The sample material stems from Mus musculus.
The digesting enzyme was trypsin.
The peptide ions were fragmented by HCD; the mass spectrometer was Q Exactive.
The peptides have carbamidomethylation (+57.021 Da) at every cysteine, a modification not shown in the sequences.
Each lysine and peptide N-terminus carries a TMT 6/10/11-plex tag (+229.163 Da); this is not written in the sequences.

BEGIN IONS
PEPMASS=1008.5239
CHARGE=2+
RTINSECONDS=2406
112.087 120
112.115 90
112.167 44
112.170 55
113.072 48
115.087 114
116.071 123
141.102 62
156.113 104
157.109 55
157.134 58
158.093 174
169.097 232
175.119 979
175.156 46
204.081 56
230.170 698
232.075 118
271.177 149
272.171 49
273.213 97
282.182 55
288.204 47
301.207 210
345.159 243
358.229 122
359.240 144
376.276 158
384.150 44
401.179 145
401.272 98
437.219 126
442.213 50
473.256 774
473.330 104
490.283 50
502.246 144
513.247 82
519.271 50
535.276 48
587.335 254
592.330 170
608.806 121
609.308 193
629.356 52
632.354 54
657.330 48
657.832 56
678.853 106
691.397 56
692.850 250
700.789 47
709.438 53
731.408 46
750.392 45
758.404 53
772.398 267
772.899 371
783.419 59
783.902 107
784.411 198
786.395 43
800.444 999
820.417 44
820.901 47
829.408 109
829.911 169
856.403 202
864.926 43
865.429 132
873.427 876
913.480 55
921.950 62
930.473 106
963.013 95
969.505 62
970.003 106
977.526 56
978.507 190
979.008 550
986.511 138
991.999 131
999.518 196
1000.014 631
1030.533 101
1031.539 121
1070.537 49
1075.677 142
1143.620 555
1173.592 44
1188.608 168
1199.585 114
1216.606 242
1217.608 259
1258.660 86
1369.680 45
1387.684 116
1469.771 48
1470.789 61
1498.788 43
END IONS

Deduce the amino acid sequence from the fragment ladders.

Precursor: m/z 1008.5239; charge: 2+; neutral mass: 2015.033 Da.

y-ion series, C-terminus onward, starting at 19.018 (water plus a proton):
y1 175.119: +156.101 = R
y2 288.204: +113.085 = L/I
y3 359.240: +71.036 = A
y4 519.271: +160.031 = C(+57.02)
y5 632.354: +113.083 = L/I
y7 800.444: +168.090 = a gap that fits A + P (order open)
y9 1030.533: +230.089 = a gap that fits E + T, or M + V (order open)
y10 1143.620: +113.087 = L/I
y12 1387.684: +244.064 = a gap that fits D + E (order open)
The whole peptide (MH+) lies 628.36 above the last y ion, matching an unassigned stretch

b fragments, read from the N-terminus, starting with one proton (1.007):
b1 301.207: +300.200 = A with the terminal +229.16
b2 358.229: +57.022 = G
b3 473.256: +115.027 = D
b4 629.356: +156.100 = R
b5 758.404: +129.048 = E
b6 873.427: +115.023 = D
b7 986.511: +113.084 = L/I
b9 1216.606: +230.095 = a gap that fits E + T, or M + V (order open)

Result: AGDREDL[230.095 Da][168.090 Da]LCALR, incomplete where a mass is shown. Mass does not tell L from I, so L stands for either.

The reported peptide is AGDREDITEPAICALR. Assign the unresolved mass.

Gap 230.095 -> TE (230.090)
Gap 168.090 -> PA (168.090)
The whole peptide comes to 2015.031 Da, against 2015.033 measured.

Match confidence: 99%
Identified fragments: 800.444 y7 | 175.119 y1 | 873.427 b6 | 473.256 b3 | 230.170 cleaved tag | 1000.014 precursor-17^2 | 1143.620 y10 | 772.899 y13^2 13C | 772.398 y13^2 | 1217.608 b9 13C | 692.850 b11^2 | 345.159 AIC internal | 1216.606 b9 | 169.097 PA internal | 301.207 b1 | 856.403 b6-17 | 999.518 precursor-18^2 | 158.093 y1-17 | 829.911 y14^2 | 1188.608 a9 | 271.177 y2-17 | 401.179 DRE internal | 502.246 y4-17 | 359.240 y3 | 986.511 b7 | 358.229 b2 | 608.806 b9^2 | 1031.539 y9 13C | 112.087 imm(R-17) | 232.075 CA internal | 1387.684 y12 | 1199.585 b9-17 | 829.408 b13^2 | 1030.533 y9 | 273.213 a1 | 513.247 PAICA internal | 141.102 PA-28 internal | 783.419 y7-17 | 657.832 b10^2 13C | 204.081 CA-28 internal | 157.109 y1-18 | 282.182 PAI internal | 632.354 y5 | 758.404 b5 | 629.356 b4 | 442.213 PAIC internal | 519.271 y4 | 1070.537 b8-17 | 657.330 b10^2 | 535.276 b8-18^2 | 820.901 b13-17^2 | 288.204 y2 | 1369.680 y12-18 | 864.926 b14^2